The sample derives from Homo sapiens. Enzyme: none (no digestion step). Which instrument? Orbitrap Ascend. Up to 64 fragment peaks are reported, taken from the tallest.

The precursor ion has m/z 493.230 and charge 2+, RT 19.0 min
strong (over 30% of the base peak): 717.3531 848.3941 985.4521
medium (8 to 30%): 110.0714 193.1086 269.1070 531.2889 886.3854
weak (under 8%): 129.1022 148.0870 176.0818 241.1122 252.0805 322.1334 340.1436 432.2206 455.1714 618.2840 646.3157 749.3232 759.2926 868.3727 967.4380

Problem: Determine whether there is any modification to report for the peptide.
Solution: No, none to report.

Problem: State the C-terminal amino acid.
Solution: Residue: valine (V).

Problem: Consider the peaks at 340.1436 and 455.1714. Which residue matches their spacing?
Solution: The observed gap, 115.0278, agrees with the residue mass of aspartate (D), 115.0269.

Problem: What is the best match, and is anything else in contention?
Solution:
1) HMADGAREV (0.99)

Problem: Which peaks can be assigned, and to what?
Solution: parent = 985.4521, y7 = 717.3531, y8 = 848.3941, b2 = 269.1070, immonium H = 110.0714, y5 = 531.2889, y6 = 646.3157, a2 = 241.1122, b8 = 868.3727, b3-H2O = 322.1334, b4 = 455.1714, b3 = 340.1436

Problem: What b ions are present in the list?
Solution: b2, b3, b4 and b8.

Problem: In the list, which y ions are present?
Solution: y5, y6, y7 and y8.

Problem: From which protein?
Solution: GON-4-like protein (GON4L, Q3T8J9), residues 933 to 941; number of other genes with the same peptide: 1.